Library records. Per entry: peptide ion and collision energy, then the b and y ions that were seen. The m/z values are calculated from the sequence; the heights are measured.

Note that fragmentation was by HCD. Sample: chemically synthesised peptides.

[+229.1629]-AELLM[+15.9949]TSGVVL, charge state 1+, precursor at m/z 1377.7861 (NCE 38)
231.170=10 (y2)
301.207=220 (b1)
430.250=1000 (b2)
543.334=940 (b3)
656.418=700 (b4)
803.453=80 (b5)
904.501=30 (b6)
991.533=20 (b7)
1048.555=40 (b8)
1147.623=20 (b9)

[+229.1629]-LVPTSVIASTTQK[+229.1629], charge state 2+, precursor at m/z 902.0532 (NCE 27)
343.254=320 (b1)
376.276=90 (y1)
442.323=1000 (b2)
504.334=50 (y2)
605.382=40 (y3)
640.423=30 (b4)
681.396=50 (y11^2)
706.430=30 (y4)
727.455=40 (b5)
730.930=40 (y12^2)
793.462=80 (y5)
826.524=70 (b6)
864.499=110 (y6)
939.608=60 (b7)
977.583=80 (y7)
1010.645=40 (b8)
1076.651=30 (y8)
1097.677=20 (b9)
1163.683=10 (y9)
1264.731=10 (y10)
1361.784=440 (y11)
1460.852=60 (y12)

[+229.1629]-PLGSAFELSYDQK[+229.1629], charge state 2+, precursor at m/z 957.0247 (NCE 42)
327.223=90 (b1)
376.276=510 (y1)
440.307=500 (b2)
497.328=390 (b3)
504.334=1000 (y2)
584.361=460 (b4)
619.361=180 (y3)
655.398=430 (b5)
782.425=110 (y4)
802.466=260 (b6)
869.457=130 (y5)
931.509=390 (b7)
982.541=80 (y6)
1044.593=100 (b8)
1111.583=50 (y7)
1131.625=60 (b9)
1258.652=30 (y8)
1329.689=20 (y9)
1409.715=60 (b11)
1473.742=20 (y11)

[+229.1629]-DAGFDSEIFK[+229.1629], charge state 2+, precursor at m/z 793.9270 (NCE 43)
345.197=1000 (b1)
376.276=250 (y1)
416.234=70 (b2)
473.256=50 (b3)
523.344=210 (y2)
620.324=30 (b4)
636.428=80 (y3)
735.351=130 (b5)
765.471=20 (y4)
822.383=40 (b6)
852.503=70 (y5)
951.426=80 (b7)
967.530=20 (y6)
1064.510=20 (b8)
1171.620=10 (y8)
1242.657=60 (y9)

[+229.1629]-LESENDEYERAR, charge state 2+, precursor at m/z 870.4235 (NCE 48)
175.119=960 (y1)
246.156=880 (y2)
343.254=1000 (b1)
402.257=150 (y3)
472.297=830 (b2)
559.329=310 (b3)
688.371=330 (b4)
694.363=70 (y5)
802.414=170 (b5)
823.406=80 (y6)
917.441=560 (b6)
1046.484=200 (b7)

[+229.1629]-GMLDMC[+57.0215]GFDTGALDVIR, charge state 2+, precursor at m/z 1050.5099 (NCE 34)
175.119=350 (y1)
287.192=160 (b1)
288.203=50 (y2)
387.271=700 (y3)
418.232=320 (b2)
502.298=80 (y4)
531.316=260 (b3)
646.343=1000 (b4)
743.441=120 (y7)
777.384=150 (b5)
844.489=830 (y8)
937.414=140 (b6)
959.516=100 (y9)
994.436=70 (b7)
1141.504=120 (b8)
1163.605=80 (y11)
1256.531=450 (b9)
1323.636=90 (y12)
1454.677=430 (y13)
1569.704=110 (y14)
1713.748=130 (b14)

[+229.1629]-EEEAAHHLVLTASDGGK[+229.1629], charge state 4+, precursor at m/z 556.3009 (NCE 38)
188.642=20 (y1^2)
217.152=100 (y2^2)
245.663=50 (y3^2)
303.176=20 (y4^2)
359.213=20 (b1)
376.276=410 (y1)
382.863=20 (b8^3)
415.886=20 (b9^3)
433.297=480 (y2)
448.719=170 (b6^2)
487.263=40 (b11^3)
488.255=30 (b2)
490.319=810 (y3)
510.942=10 (b12^3)
517.249=1000 (b7^2)
573.791=880 (b8^2)
605.346=230 (y4)
617.298=40 (b3)
623.325=660 (b9^2)
679.867=130 (b10^2)
688.335=50 (b4)
692.378=110 (y5)
730.391=10 (b11^2)
759.372=130 (b5)
763.415=20 (y6)
765.909=10 (b12^2)
896.431=200 (b6)

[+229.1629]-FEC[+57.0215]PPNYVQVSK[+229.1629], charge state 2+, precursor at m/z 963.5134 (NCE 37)
376.276=510 (y1)
377.239=490 (b1)
463.308=730 (y2)
506.281=990 (b2)
562.376=440 (y3)
582.335=30 (y8^2)
630.861=300 (y9^2)
666.312=1000 (b3)
690.435=520 (y4)
763.365=160 (b4)
789.503=290 (y5)
952.567=150 (y6)
974.460=330 (b6)
1066.609=90 (y7)
1137.524=280 (b7)
1163.662=270 (y8)
1236.592=170 (b8)
1260.715=540 (y9)
1364.651=160 (b9)
1420.746=90 (y10)
1463.719=60 (b10)
1549.788=30 (y11)
1550.751=40 (b11)

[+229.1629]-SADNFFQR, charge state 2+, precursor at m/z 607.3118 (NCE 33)
175.119=620 (y1)
303.178=70 (y2)
317.202=140 (b1)
388.239=70 (b2)
450.246=70 (y3)
503.266=1000 (b3)
597.314=70 (y4)
617.309=460 (b4)
711.357=930 (y5)
764.378=690 (b5)
826.384=50 (y6)
897.421=130 (y7)
911.446=340 (b6)
1039.505=210 (b7)

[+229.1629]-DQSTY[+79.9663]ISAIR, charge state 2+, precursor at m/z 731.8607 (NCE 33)
175.119=1000 (y1)
288.203=240 (y2)
345.197=740 (b1)
359.240=130 (y3)
446.272=150 (y4)
473.256=260 (b2)
559.356=60 (y5)
560.288=110 (b3)
661.335=130 (b4)
802.386=40 (y6)
903.434=60 (y7)
904.365=130 (b5)
990.466=130 (y8)
1017.449=100 (b6)
1104.481=50 (b7)
1118.524=40 (y9)
1175.518=130 (b8)
1288.602=160 (b9)